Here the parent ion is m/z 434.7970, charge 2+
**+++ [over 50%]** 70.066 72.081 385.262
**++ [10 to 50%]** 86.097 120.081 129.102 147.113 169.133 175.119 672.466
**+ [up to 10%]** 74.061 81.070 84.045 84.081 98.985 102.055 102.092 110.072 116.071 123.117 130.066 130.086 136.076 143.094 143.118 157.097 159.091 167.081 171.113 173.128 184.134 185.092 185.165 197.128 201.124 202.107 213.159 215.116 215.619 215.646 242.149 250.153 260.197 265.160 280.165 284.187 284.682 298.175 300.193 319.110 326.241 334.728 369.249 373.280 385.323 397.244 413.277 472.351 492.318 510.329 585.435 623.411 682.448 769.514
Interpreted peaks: {"imm. P": 70.066, "imm. V": 72.081, "imm. T": 74.061, "imm. K-17": 84.081, "imm. L/I": 86.097, "y1-18": 129.102, "y1-17": 130.086, "y1": 147.113, "a2": 169.133, "VT-28 internal": 173.128, "LV-28 internal": 185.165, "b2": 197.128, "VT internal": 201.124, "LV internal": 213.159, "y2": 260.197, "VVT internal": 300.193, "LVI internal": 326.241, "a4": 369.249, "b4": 397.244, "VVTL internal": 413.277, "y4": 472.351, "b5-18": 492.318, "b5": 510.329, "y6": 672.466}
First choice: PVVTLVIK 85%; or VPVTLVIK 10%
PTMs: none
Calculated mass: 867.5793 Da
Mass error: +0.1 ppm
Explained intensity: 53%
Bond coverage: 5 of 7
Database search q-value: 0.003

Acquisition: The proteins had been digested by trypsin. MS instrument: Q Exactive HF-X | fragmentation: HCD.